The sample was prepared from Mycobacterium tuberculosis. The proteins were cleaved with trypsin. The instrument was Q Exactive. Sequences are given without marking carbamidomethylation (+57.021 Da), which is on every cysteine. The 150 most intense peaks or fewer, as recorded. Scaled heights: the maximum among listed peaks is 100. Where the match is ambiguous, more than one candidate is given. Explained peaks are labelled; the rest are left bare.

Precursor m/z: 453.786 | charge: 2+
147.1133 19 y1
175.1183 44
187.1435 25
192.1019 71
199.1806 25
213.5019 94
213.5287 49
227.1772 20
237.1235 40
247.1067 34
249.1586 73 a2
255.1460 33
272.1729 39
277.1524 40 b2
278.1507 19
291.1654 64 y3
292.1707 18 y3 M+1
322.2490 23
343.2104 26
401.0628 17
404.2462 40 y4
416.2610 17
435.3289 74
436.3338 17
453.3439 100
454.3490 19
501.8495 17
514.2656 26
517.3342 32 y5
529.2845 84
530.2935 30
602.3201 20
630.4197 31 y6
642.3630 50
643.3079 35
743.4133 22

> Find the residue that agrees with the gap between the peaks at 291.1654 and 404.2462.
A residue mass of 113.0841, that of leucine or isoleucine (L/I), matches the observed gap of 113.0808.

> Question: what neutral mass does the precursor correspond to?
The neutral mass is 905.557 Da, from (m/z − 1.00728) × 2.

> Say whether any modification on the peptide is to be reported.
No, nothing to report.

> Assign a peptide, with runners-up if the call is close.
{"LYIIISGK": 0.99}

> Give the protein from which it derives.
CRP-like cAMP-activated global transcriptional regulator (crp, P9WMH3), residues 47 to 54.

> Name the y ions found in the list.
y1, y3, y4, y5 and y6.

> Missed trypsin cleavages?
No, none.